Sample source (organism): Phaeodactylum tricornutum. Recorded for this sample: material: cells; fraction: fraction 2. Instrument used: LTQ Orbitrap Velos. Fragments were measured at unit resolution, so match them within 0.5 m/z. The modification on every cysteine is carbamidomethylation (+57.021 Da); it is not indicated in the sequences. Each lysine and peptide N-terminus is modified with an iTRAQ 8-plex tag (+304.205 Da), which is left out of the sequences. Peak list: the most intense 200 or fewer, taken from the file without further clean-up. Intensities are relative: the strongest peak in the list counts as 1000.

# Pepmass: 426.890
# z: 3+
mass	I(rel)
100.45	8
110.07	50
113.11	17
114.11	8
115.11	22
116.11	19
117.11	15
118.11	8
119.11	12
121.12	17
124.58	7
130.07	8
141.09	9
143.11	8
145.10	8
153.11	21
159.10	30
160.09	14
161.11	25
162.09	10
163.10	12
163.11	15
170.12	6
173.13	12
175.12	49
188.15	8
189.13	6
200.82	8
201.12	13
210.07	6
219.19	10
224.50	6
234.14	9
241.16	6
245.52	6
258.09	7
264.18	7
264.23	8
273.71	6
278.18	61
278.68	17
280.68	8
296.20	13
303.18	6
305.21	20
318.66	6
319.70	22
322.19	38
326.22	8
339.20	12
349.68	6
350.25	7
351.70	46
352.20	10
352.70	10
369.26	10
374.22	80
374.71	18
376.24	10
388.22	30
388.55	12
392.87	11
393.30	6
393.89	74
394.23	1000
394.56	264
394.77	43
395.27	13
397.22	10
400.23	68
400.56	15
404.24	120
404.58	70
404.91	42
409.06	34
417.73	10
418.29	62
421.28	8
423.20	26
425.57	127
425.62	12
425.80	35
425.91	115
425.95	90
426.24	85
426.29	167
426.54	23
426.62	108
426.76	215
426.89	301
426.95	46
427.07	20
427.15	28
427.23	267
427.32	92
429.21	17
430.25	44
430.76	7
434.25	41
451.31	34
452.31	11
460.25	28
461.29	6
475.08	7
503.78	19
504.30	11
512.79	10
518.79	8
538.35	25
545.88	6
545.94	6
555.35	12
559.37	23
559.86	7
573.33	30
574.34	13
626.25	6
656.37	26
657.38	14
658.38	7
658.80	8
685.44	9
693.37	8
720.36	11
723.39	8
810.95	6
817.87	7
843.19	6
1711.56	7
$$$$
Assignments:
175.12: y1+
322.19: y2+
394.23: precursor-H3PO4+++
404.24: b1+
430.25: b5-H3PO4++
434.25: y3-NH3+
451.31: y3+
452.31: y3+ M+1
Suggested sequence: VS[Phospho]TREFR
Confidence: 0.50
Not ruled out: VST[Phospho]REFR - 0.45
Positional isomers that this scan does not fully resolve.
Observed mass: 1277.648 Da